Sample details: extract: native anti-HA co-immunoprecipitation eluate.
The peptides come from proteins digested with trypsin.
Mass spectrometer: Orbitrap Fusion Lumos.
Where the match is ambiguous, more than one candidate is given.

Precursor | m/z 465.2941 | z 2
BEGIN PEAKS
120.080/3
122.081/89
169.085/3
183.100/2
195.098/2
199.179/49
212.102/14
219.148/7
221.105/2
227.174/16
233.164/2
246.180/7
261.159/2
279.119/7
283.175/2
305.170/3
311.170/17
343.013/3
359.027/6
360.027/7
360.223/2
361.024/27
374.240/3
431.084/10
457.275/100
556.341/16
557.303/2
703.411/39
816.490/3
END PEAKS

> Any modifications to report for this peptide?
Nope.

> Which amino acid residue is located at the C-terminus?
K = lysine.

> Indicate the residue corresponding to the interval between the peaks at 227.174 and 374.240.
Here the gap is 147.066, a match for phenylalanine (F) with its residue mass of 147.068.

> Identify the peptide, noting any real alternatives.
#1 LLFVPNVK [0.99]

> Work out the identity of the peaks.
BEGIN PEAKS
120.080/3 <immonium F>
122.081/89 <?>
169.085/3 <?>
183.100/2 <?>
195.098/2 <?>
199.179/49 <a2>
212.102/14 <int(PN)>
219.148/7 <?>
221.105/2 <?>
227.174/16 <b2>
233.164/2 <int(LF-CO)>
246.180/7 <y2>
261.159/2 <int(LF)>
279.119/7 <?>
283.175/2 <?>
305.170/3 <?>
311.170/17 <int(VPN)>
343.013/3 <?>
359.027/6 <?>
360.027/7 <?>
360.223/2 <y3>
361.024/27 <?>
374.240/3 <b3>
431.084/10 <?>
457.275/100 <y4>
556.341/16 <y5>
557.303/2 <?>
703.411/39 <y6>
816.490/3 <y7>
END PEAKS

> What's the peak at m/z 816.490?
It is y7 at m/z 816.490: the last 7 residues (LFVPNVK), charge 1+.

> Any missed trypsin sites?
Missed cleavages: none.

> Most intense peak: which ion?
m/z 457.275 is y4: the last 4 residues (PNVK), charge 1+.